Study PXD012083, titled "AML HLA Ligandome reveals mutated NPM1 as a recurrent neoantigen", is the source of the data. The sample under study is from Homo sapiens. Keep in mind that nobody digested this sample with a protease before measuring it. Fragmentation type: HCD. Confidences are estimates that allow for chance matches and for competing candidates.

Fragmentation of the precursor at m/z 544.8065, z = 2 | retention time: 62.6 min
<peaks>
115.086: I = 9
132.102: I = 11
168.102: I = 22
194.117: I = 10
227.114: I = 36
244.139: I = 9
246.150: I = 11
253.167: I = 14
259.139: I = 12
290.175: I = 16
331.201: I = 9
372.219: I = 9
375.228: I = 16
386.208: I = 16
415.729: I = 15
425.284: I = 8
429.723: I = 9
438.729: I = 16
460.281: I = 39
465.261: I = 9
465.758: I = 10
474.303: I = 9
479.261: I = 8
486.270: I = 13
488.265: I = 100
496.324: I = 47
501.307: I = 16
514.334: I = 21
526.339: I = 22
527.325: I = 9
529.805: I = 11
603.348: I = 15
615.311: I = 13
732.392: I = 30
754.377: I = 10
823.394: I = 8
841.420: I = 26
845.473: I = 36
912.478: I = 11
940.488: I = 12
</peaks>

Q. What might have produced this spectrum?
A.
#1 SRLEERSVL | 0.99

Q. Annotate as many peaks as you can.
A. y_1 at 132.102; b_2-NH3 at 227.114; b_2 at 244.139; b_6(2+) at 386.208; b_7(2+) at 429.723; y_4 at 474.303; b_8(2+) at 479.261; b_4 at 486.270; y_5 at 603.348; b_5 at 615.311; y_6 at 732.392; b_6-NH3 at 754.377; b_7-NH3 at 841.420; y_7 at 845.473; b_8-NH3 at 940.488

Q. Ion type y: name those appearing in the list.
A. y1, y4, y5, y6 and y7.

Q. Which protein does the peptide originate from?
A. Protein unc-45 homolog A (UNC45A, Q9H3U1), residues 578 to 586.